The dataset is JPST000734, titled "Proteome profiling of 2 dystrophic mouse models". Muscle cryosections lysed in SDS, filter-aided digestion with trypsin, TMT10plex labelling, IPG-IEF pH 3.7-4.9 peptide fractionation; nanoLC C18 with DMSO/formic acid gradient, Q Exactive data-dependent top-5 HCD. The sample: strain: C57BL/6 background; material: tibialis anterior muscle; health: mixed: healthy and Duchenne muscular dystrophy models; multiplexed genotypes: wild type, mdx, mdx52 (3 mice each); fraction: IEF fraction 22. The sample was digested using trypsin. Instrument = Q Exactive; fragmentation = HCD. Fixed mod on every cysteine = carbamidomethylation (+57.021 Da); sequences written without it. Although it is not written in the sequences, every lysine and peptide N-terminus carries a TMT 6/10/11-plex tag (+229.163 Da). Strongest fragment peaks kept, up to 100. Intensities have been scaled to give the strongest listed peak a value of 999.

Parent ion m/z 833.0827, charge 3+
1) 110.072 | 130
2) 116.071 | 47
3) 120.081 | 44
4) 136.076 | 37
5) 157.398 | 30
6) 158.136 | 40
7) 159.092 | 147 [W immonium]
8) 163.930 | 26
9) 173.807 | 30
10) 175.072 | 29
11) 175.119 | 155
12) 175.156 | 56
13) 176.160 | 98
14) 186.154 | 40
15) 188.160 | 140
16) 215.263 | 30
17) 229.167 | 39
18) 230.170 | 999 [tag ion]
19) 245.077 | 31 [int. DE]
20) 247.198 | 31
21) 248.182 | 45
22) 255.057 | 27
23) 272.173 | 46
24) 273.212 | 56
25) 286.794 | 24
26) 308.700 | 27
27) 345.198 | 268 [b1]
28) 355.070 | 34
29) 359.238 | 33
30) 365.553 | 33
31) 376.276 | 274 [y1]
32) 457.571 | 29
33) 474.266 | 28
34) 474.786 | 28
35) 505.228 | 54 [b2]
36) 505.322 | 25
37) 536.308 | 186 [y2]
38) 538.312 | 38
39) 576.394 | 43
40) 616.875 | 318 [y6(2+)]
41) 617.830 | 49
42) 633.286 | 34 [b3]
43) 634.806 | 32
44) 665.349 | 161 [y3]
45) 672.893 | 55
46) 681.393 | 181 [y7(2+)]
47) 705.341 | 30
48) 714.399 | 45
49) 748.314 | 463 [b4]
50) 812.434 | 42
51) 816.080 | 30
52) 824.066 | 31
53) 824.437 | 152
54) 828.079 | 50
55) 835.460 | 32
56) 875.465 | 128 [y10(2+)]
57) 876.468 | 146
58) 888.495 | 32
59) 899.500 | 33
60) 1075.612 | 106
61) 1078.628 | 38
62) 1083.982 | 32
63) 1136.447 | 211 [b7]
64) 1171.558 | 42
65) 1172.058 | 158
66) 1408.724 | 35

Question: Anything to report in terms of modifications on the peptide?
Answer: No, there is none to report.

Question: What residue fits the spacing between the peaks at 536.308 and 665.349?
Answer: Peak-to-peak difference 129.041; matches glutamate (E), residue mass 129.043.

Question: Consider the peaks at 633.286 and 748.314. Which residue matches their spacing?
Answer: The difference is 115.028, which corresponds to aspartate (D), residue mass 115.027.

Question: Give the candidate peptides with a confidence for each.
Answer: DCQDWSDEPIKECK
Probability: 0.99

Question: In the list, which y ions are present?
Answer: y1, y2, y3, y6, y7 and y10.

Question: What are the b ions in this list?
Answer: b1, b2, b3, b4 and b7.

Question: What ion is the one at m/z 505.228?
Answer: m/z: 505.228 | Ion: b2 | Description: the first 2 residues (DC), charge 1+